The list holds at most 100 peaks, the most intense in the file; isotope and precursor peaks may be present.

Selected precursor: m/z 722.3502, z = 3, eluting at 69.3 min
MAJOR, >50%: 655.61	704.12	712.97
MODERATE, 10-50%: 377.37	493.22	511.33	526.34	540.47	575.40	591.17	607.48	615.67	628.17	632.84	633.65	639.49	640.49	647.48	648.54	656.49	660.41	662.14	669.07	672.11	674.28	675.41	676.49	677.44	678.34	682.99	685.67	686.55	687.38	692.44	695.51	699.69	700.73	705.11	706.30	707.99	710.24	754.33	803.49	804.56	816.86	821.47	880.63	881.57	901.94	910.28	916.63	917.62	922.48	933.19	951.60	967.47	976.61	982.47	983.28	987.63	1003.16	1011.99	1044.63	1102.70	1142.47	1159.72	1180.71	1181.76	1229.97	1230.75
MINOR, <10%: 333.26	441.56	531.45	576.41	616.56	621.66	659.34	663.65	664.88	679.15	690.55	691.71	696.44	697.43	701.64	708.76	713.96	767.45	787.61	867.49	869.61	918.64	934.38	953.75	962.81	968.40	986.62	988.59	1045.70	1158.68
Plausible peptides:
1) AAADSGPLAGVLGYTDDEVTSR (90%)
Intensity explained: 6%; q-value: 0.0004; Protein's organism: Haloferax volcanii; Observed mass: 2164.029 Da
Interpreted peaks:
- 591.17: y5
- 922.48: y8
- 1142.47: y10
- 901.94: b19²⁺
- 821.47: y7
- 976.61: y19²⁺
- 1011.99: y20²⁺
- 754.33: b9

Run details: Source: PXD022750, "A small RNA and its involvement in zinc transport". Material from Haloferax volcanii was analysed. The study characterises the small RNA s479 of the halophilic archaeon Haloferax volcanii by comparing a s479 deletion strain with the wild type. Triplicate cultures of each strain were split into cytosolic and membrane fractions, and each fraction was analysed by label-free GeLC-MS/MS to find proteins under s479 control. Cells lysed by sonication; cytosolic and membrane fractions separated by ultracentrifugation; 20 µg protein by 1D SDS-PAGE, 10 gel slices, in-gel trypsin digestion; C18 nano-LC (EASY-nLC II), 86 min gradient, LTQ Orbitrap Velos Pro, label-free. Sample details: strain: H66; genotype: wild type; material: cells; extract: cytosolic fraction; medium: Hv-Ca medium with uracil; time: exponential phase (OD650 0.6-0.74). The sample was digested using trypsin. The spectra come from LTQ Orbitrap Velos, and fragmentation was by CID. Expect fragment mass errors of up to 0.5 m/z.